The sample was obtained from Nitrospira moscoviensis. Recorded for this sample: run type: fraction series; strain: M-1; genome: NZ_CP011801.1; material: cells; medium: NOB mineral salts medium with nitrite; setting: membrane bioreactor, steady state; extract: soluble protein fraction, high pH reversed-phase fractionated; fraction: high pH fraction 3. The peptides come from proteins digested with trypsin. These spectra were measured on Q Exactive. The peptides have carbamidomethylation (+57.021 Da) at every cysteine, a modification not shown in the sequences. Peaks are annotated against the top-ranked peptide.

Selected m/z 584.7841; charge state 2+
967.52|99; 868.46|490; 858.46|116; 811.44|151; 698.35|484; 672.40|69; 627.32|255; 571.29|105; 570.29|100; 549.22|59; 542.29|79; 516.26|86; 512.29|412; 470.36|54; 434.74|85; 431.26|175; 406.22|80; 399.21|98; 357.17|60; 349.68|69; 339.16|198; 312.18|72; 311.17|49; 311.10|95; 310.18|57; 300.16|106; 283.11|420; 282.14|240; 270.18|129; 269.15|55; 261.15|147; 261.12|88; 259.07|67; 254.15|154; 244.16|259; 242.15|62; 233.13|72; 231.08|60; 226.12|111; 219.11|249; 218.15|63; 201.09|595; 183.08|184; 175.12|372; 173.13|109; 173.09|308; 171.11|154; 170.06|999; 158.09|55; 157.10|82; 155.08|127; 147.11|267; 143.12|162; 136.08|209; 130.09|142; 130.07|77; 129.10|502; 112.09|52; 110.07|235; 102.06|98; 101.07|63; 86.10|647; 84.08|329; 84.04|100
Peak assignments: 84.04 is imm. E-H2O, 84.08 is imm. K-NH3, 86.10 is imm. L/I, 101.07 is imm. Q, 102.06 is imm. E, 129.10 is y1-H2O, 130.09 is y1-NH3, 136.08 is imm. Y, 147.11 is y1, 261.15 is y2, 283.11 is a2, 311.10 is b2, 431.26 is y4, 542.29 is y5-NH3, 672.40 is y6, 858.46 is y8
Rank 1: M[+15.9949]YGELQGLNK (confident)
Elemental formula: C50H81N13O17S | Calculated monoisotopic mass: 1167.5594 Da | Precursor error: -4.9 ppm | Explained intensity: 29% | Cleavages seen: 5 of 9 | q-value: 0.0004 | Source protein: 2,3-bisphosphoglycerate-dependent phosphoglycerate mutase (gpmA, A0A0K2G771) | Residues: 87-96 | Organism: Nitrospira moscoviensis
Probably mixed in: EAVGLADLSHR, charge 2, m/z 584.31; its peaks: 175.12 is y1, 201.09 is b2, 300.16 is b3, 312.18 is y2, 357.17 is b4, 399.21 is y3, 512.29 is y4, 627.32 is y5, 698.35 is y6, 811.44 is y7, 868.46 is y8